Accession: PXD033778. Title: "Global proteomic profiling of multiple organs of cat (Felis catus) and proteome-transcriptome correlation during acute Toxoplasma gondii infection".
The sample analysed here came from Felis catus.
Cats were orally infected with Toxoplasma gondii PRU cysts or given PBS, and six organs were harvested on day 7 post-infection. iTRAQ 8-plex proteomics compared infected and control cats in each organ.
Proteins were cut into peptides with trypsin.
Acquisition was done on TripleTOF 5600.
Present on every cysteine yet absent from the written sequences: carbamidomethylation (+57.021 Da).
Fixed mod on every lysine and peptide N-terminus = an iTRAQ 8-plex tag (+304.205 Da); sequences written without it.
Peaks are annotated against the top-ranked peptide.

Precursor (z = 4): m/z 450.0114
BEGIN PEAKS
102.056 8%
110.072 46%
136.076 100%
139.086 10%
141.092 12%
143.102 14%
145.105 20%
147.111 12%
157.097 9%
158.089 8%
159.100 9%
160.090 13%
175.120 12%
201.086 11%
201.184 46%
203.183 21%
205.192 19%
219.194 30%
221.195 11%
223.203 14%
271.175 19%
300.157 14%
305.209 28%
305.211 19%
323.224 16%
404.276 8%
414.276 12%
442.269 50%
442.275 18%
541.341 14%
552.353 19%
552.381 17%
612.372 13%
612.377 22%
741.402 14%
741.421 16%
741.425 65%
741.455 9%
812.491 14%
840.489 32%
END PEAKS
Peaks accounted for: b1 +H = 442.269; b2 +V = 541.341; b2(2+) = 271.175; b3 +A = 612.377; b4 +E = 741.421; b5 +V = 840.489; a1 = 414.276; a5 = 812.491; int(VAE) = 300.157; immonium E = 102.056; immonium H = 110.072; immonium Y = 136.076; cleaved tag = 305.211
Sequence: HVAEVLEYTK
Match confidence: 0.90
Modified residues: only the fixed ones
Matched intensity: 43%
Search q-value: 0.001
Source protein: Eukaryotic translation initiation factor 2 subunit 1 (EIF2S1, A0ABI8AB23)
Residues: 114-123
Protein's organism: Felis catus
Precursor neutral mass: 1796.016 Da
Order not fixed by the main ion series: L6-K10